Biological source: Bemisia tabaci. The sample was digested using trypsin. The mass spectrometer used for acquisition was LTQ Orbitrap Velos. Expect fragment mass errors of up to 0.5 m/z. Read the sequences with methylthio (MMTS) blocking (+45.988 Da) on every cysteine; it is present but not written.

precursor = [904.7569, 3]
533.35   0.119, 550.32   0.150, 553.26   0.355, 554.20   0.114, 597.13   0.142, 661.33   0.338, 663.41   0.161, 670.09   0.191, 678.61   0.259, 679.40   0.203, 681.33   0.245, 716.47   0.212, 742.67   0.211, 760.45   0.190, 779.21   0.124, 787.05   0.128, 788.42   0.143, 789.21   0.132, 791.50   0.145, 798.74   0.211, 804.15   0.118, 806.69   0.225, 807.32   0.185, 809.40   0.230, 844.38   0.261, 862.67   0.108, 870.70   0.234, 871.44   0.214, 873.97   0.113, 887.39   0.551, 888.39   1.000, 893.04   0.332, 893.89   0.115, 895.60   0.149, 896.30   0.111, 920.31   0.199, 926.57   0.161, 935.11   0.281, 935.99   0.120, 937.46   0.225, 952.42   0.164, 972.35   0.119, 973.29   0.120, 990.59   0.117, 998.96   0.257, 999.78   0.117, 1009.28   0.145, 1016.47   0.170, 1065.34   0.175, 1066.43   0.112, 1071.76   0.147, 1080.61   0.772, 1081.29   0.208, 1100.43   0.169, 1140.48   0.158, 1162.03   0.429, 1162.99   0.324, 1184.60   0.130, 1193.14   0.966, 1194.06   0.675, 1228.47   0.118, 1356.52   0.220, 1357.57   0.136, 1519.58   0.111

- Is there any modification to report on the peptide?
  No.

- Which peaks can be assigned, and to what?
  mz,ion
681.33,y5
809.40,y6 +Q
937.46,y7 +Q
1065.34,y8 +Q
533.35,y8++
807.32,y12++
935.11,y14++ +QQ
998.96,y15++ +Q
1193.14,y18++ +PQY
716.47,b6
844.38,b7 +Q
972.35,b8 +Q
1100.43,b9 +Q
1228.47,b10 +Q
760.45,b12++ +QY
888.39,b14++ +QQ
952.42,b15++ +Q
1016.47,b16++ +Q
1162.03,b18++ +QY
553.26,y4 or b5
1080.61,y16++ or b17++
1356.52,y10 or b11
1066.43,y8 13C

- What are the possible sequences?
  QAQPQYQQQQQYQQQQQYDQK (confidence 0.90)

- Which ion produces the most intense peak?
  m/z 888.39 is b14++: the first 14 residues (QAQPQYQQQQQYQQ), charge 2+.

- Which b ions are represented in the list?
  b6, b7, b8, b9, b10, b12, b14, b15, b16 and b18.